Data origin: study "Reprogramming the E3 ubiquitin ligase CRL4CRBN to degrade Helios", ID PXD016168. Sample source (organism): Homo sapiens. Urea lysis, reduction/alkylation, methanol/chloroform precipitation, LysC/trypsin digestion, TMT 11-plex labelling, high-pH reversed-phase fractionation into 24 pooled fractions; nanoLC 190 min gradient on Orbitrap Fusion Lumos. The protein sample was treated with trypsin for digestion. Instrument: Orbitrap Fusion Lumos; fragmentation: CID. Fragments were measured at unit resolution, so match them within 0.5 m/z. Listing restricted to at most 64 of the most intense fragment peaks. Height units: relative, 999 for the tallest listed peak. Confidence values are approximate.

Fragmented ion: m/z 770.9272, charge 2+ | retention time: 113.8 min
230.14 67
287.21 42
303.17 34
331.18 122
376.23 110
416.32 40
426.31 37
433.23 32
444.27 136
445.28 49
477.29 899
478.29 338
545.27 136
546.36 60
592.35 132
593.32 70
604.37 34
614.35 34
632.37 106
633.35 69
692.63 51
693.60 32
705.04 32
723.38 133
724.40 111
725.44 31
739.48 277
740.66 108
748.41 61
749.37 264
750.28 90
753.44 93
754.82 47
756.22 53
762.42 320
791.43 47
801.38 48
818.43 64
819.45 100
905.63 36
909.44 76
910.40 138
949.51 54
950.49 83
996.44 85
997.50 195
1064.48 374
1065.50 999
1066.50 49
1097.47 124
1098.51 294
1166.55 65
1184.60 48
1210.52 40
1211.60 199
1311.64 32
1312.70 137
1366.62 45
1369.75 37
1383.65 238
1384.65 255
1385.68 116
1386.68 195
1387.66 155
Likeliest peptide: [TMT6plex]-TITSWMDTK[TMT6plex]
Confidence: very strong
Modifications: a TMT 6/10/11-plex tag on the N-terminus and a TMT 6/10/11-plex tag on K9 | Elemental formula: C63[13C]8H115N13[15N]2O20S | Explained intensity: 38% | Bond coverage: 8 of 8 | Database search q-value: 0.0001 | Species: Homo sapiens | Neutral mass: 1539.840 Da | Residues the ladder does not order: none
Peak assignments: 303.17 is a1, 331.18 is b1, 376.23 is y1, 416.32 is a2, 426.31 is b2-H2O, 444.27 is b2, 445.28 is b2 iso1, 477.29 is y2, 478.29 is y2 iso1, 545.27 is b3, 546.36 is b3 iso1, 592.35 is y3, 604.37 is a4, 614.35 is b4-H2O, 632.37 is b4, 723.38 is y4, 801.38 is b5-NH3, 818.43 is b5, 909.44 is y5, 949.51 is b6, 996.44 is y6, 1064.48 is b7, 1097.47 is y7, 1210.52 is y8